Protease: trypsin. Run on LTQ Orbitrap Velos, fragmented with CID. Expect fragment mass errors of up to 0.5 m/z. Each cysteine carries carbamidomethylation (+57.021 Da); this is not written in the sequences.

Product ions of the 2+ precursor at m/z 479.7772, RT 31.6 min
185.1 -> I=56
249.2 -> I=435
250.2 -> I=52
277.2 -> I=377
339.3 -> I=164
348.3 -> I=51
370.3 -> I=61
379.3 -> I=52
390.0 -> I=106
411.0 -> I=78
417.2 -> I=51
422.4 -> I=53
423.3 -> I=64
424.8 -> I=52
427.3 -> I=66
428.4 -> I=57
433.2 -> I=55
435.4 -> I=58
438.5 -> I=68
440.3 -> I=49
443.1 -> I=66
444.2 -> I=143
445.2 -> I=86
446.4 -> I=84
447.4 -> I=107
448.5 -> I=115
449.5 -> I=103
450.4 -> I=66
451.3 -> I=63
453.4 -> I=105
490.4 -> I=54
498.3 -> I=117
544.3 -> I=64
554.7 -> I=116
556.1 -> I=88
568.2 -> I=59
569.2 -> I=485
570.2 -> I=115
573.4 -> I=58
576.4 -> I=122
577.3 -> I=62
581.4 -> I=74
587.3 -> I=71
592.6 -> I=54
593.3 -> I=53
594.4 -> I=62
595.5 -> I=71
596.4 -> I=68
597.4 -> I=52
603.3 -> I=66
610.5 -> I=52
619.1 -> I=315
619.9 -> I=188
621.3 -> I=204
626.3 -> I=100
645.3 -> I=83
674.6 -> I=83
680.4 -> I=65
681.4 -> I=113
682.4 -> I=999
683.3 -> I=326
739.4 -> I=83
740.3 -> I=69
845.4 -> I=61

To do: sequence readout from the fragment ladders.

The precursor at m/z 479.7772, charge 2+, has a neutral mass of 957.540 Da.

y ions, from the C-terminus, starting at water plus a proton (19.018):
y(n) 370.3: +351.3 = a gap that this step does not resolve
y(n) 498.3: +128.0 = K/Q
y(n) 569.2: +70.9 = A
y(n) 682.4: +113.2 = L/I
y(n) 845.4: +163.0 = Y
Between the last y ion and the whole peptide (MH+): 113.1 = L/I

Together the steps give LYLA(K/Q)[351.3 Da], with each open stretch written as its mass. L = Leu or Ile.

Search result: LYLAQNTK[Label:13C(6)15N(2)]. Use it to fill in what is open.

- NTK[Label:13C(6)15N(2)]: calculated 351.200, observed 351.3
The peptide's calculated mass is 957.537 Da.

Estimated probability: 98%
Identified fragments: 249.2 -> a2+, 277.2 -> b2+, 370.3 -> y3+, 433.2 -> a4+, 498.3 -> y4+, 569.2 -> y5+, 570.2 -> y5+ 13C, 682.4 -> y6+, 683.3 -> y6+ 13C, 845.4 -> y7+